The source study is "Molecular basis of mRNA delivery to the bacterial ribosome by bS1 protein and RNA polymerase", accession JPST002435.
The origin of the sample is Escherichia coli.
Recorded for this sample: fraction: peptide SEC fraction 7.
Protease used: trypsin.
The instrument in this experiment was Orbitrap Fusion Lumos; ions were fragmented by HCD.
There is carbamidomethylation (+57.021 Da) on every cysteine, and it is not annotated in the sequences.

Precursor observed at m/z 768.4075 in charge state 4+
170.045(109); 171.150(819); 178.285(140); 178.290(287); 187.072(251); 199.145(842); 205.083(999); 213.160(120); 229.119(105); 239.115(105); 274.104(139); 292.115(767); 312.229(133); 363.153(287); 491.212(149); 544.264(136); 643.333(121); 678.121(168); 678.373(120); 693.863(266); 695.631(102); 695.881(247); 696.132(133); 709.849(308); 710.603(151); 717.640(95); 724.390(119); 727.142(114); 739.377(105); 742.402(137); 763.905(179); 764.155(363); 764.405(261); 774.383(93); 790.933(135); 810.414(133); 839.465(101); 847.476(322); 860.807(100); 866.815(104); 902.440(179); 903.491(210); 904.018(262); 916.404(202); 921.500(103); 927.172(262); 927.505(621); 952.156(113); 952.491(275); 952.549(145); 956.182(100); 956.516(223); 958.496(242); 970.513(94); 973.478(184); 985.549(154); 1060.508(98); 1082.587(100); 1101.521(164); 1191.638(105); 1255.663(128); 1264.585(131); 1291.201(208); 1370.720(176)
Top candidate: VVIDESVIDGQSKPLLIYGKPEAQQASGE [0.99]
PTMs: none
Elemental formula: C135H220N34O47
Intensity explained: 65%
Source protein: ATP-dependent Clp protease ATP-binding subunit ClpX (clpX, P0A6H3)
Position in protein: 396-424
Residues whose order the peaks leave open: D4-S6, G10-K13, P14-L15, G19-K20, P21-Q24, G28-E29
Assigned peaks: a2 = 171.15; y2-H2O = 187.07; b2 = 199.15; y2 = 205.08; VI internal = 213.16; ID internal = 229.12; y3-H2O = 274.10; y3 = 292.12; b3 = 312.23; y4 = 363.15; y5 = 491.21; b6 = 643.33; b7-H2O = 724.39; y21+++ = 739.38; b7 = 742.40; precursor-H2O++++ = 763.91; precursor-NH3++++ = 764.16; precursor-NH3++++ isotope = 764.41; b15++ = 790.93; b16++ = 847.48; b24+++ = 860.81; b25+++ = 903.49; b17++ = 904.02; y9 = 916.40; b26+++ = 927.17; b26+++ isotope = 927.51; b27+++ = 956.18; b27+++ isotope = 956.52; b9 = 970.51; b18++ = 985.55; y11 = 1101.52; y12 = 1264.59; b13 = 1370.72